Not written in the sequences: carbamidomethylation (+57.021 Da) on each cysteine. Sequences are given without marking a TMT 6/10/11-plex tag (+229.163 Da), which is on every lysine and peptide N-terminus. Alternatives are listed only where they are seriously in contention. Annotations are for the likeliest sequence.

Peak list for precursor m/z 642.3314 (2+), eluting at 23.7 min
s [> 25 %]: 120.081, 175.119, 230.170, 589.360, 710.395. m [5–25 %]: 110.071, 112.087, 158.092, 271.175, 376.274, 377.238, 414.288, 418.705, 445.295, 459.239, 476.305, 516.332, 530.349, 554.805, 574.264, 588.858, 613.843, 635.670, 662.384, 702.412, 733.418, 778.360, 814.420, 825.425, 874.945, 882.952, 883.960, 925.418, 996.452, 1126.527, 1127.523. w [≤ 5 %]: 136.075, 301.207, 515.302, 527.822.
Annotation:
- immonium R-NH3, 112.087
- immonium F, 120.081
- y1-NH3, 158.092
- y1, 175.119
- tag ion, 230.170
- y2-NH3, 271.175
- b2, 459.239
- b3, 574.264
- y6, 710.395
- b5, 778.360
- y7, 825.425
- b6, 925.418
- b7, 996.452
Top hit: NDDGFFAIR (0.99)
Mods: only the fixed ones; Theoretical neutral mass: 1282.6509 Da; Precursor error: -2.1 ppm; Explained intensity: 41%; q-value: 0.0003; Neutral mass: 1282.648 Da; Order not shown by the fragments: N1-D2, G4-F5

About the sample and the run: The sample originates from Qipengyuania flava. Sample details: strain: 21-3; genome: CP032228; material: cells; genotype: wild type; medium: 2216E marine broth in artificial seawater. Proteins were subjected to digestion with trypsin. Run on Q Exactive Plus, fragmented with HCD.